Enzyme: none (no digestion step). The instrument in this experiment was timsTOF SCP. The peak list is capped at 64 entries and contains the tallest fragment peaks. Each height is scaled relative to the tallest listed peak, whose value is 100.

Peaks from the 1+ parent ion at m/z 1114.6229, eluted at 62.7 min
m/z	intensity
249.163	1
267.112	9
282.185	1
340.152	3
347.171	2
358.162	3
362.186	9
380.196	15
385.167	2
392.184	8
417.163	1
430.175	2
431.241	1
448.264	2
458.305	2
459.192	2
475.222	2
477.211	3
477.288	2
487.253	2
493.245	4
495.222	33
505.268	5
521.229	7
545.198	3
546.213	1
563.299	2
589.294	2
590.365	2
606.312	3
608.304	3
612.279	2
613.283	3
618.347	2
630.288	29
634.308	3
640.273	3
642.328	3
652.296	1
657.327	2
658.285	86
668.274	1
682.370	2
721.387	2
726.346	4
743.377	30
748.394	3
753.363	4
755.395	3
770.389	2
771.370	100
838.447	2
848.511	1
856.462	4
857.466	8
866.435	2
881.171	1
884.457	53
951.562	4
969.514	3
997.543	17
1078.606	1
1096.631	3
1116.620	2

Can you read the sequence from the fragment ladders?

Since the precursor at m/z 1114.6229 has charge 1+, its neutral mass is 1113.616 Da.

From the N-terminus, the b series, with one proton (1.007) as its origin:
b2 267.112: +266.105 = a gap (could be E + H, in either order)
b3 380.196: +113.084 = L/I
b4 495.222: +115.026 = D
b5 658.285: +163.063 = Y
b6 771.370: +113.085 = L/I
b7 884.457: +113.087 = L/I
b8 997.543: +113.086 = L/I
From the end of the b ladder to the whole peptide (MH+, less water): 99.07 = V

Partial sequence: [266.105]LDYLLLV. Mass does not tell L from I, so L stands for either.

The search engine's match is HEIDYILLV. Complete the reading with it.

The gap of 266.105 is HE, calculated 266.102.
Calculated mass 1113.607 Da; observed 1113.616 Da.

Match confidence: very strong, 99%
Peak identities:
y7	848.511
b2	267.112
b3	380.196
b4	495.222
b5	658.285
b6	771.370
b7	884.457
b8	997.543
b4-H2O	477.211
b5-H2O	640.273
b6-H2O	753.363
b7-H2O	866.435
a5	630.288
a6	743.377
a7	856.462
internal EID-H2O	340.152
internal EID	358.162
internal IDY	392.184
internal IDYI	505.268
internal EIDY	521.229